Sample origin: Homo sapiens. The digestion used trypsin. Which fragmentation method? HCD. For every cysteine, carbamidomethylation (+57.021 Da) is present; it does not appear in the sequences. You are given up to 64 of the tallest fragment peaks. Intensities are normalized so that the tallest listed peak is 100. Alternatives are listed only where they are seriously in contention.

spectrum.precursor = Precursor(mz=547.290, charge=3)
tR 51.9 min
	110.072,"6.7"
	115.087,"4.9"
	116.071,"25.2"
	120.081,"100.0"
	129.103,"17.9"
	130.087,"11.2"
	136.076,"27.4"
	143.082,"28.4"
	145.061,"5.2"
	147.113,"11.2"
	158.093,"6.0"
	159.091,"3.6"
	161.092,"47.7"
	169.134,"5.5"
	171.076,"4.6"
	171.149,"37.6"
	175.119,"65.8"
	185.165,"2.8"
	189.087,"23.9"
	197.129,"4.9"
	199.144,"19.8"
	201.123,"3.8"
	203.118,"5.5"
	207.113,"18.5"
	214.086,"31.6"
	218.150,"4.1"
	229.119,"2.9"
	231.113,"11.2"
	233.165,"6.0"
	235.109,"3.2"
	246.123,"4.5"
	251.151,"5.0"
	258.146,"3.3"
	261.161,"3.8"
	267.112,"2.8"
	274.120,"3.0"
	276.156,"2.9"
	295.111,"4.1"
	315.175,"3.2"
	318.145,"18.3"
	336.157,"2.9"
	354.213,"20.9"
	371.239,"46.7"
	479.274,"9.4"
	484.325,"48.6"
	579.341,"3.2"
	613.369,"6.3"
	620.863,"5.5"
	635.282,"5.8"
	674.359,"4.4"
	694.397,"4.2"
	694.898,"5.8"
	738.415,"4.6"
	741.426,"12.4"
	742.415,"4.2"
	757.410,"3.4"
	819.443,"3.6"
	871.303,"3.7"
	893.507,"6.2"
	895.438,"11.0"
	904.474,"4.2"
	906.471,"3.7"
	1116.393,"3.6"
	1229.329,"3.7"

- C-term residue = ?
  Arginine [R].

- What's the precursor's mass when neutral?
  Neutral mass = 3 × (m/z − 1.00728) = 1638.848 Da.

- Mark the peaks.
  m/z 120.081: imm(F)
m/z 158.093: y1-NH3
m/z 161.092: a2
m/z 169.134: int(PV-CO)
m/z 171.076: b2-H2O
m/z 175.119: y1
m/z 189.087: b2
m/z 197.129: int(PV)
m/z 207.113: int(SF-CO)
m/z 233.165: int(FL-CO)
m/z 235.109: int(SF)
m/z 261.161: int(FL)
m/z 295.111: int(FM[Oxidation])
m/z 318.145: b3-H2O
m/z 336.157: b3
m/z 354.213: y3-NH3
m/z 371.239: y3
m/z 484.325: y4
m/z 579.341: y9^2+
m/z 613.369: y5
m/z 741.426: y6

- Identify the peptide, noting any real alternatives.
  TSFM[Oxidation]FLRQELPVR
Estimated confidence: fairly confident, 90%
Could also be: none

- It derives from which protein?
  [Pyruvate dehydrogenase (acetyl-transferring)] kinase isozyme 1, mitochondrial (PDK1, Q15118), residues 74 to 86.

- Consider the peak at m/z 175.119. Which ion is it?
  The m/z 175.119 peak is y1, meaning the last residue (R), charge 1+.

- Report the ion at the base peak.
  m/z 120.081 is identified as imm(F), representing the immonium ion of phenylalanine.

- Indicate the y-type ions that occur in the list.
  y1, y3, y4, y5, y6 and y9.